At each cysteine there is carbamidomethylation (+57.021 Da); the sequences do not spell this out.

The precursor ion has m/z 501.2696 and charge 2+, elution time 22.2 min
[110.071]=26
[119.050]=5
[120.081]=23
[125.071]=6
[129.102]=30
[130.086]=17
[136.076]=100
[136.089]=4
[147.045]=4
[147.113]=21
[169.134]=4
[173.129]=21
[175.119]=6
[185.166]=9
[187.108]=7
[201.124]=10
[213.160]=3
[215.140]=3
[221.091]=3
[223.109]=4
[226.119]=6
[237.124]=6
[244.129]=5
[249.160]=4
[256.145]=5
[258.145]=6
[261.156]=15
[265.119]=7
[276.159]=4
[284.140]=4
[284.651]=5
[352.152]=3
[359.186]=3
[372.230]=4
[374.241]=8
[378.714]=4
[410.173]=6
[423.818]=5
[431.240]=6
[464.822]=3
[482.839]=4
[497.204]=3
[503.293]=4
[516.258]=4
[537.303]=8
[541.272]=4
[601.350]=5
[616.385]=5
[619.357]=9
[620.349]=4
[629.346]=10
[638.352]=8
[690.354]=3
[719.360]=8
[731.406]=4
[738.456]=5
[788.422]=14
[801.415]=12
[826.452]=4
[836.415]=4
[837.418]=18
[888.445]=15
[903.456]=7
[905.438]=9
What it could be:
* LSYTYINK (confidence 99%)
Modifications: none | Chemical formula: C47H72N10O14 | Calculated mass: 1000.5229 Da | Intensity explained: 52% | Bond coverage: 7 of 7 | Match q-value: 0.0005 | Observed mass: 1000.525 Da | Residues whose order the peaks leave open: none
Explained peaks: {"y(1)-18": 129.102, "y(1)-17": 130.086, "imm. Y": 136.076, "y(1)": 147.113, "a(2)": 173.129, "b(2)": 201.124, "int(YT-28)": 237.124, "y(2)-17": 244.129, "y(2)": 261.156, "int(YT)": 265.119, "int(SYT)": 352.152, "y(3)": 374.241, "y(4)": 537.303, "y(5)": 638.352, "y(6)": 801.415, "b(7)-18": 837.418, "y(7)": 888.445}

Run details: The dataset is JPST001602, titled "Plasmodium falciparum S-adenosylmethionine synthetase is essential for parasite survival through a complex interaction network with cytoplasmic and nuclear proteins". Conditions of this sample: organism: Plasmodium falciparum; strain: NF54; extract: streptavidin pull-down of biotinylated proteins; method: nanoLC-MS/MS Orbitrap Exploris 480 DDA positive mode. Protein cleavage by trypsin. Fragmentation | HCD.